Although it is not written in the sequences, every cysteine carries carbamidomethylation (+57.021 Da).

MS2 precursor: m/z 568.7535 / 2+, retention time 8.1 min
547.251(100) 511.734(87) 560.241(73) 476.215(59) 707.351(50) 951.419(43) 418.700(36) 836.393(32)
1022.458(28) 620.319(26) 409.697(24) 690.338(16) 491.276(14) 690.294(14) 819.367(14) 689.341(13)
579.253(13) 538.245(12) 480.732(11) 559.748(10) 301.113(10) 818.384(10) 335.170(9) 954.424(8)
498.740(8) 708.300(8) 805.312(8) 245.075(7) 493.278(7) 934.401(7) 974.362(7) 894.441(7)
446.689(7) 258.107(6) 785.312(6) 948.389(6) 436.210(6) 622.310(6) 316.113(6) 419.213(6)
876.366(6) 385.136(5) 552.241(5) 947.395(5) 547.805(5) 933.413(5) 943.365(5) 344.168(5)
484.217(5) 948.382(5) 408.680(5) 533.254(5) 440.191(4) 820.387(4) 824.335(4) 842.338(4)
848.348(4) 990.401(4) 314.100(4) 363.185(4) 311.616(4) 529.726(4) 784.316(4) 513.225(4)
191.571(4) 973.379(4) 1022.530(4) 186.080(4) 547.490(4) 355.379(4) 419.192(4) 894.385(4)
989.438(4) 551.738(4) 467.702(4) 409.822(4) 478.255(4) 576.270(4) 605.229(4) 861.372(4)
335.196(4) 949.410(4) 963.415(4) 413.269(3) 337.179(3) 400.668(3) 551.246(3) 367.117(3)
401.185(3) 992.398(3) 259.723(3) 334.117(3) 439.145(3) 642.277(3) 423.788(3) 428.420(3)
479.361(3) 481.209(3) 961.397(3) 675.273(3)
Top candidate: [Carbamyl]-AADESERGMK
Certainty: good, 90%
Modified residues: carbamylation on the N-terminus
Chemical formula: C43H73N15O19S
Theoretical neutral mass: 1135.4928 Da
Share of listed intensity explained: 54%
Bond coverage: 7 of 9
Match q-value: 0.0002
Peak assignments:
245.08: int. DE
301.11: b(3)
316.11: int. ADE
409.70: y(7)-H2O²⁺
418.70: y(7)²⁺
467.70: y(8)-NH3²⁺
476.22: y(8)²⁺
491.28: y(4)
511.73: y(9)²⁺
559.75: prec-H2O²⁺
560.24: prec-NH3²⁺
620.32: y(5)
689.34: y(6)-H2O
707.35: y(6)
784.32: b(7)-H2O
785.31: b(7)-NH3
818.38: y(7)-H2O
819.37: y(7)-NH3
836.39: y(7)
933.41: y(8)-H2O
934.40: y(8)-NH3
951.42: y(8)
990.40: b(9)
1022.46: y(9)

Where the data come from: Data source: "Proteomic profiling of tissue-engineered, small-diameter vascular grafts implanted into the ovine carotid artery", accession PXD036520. Species: Ovis aries. Peptides were generated by digestion with trypsin. MS used: timsTOF Pro.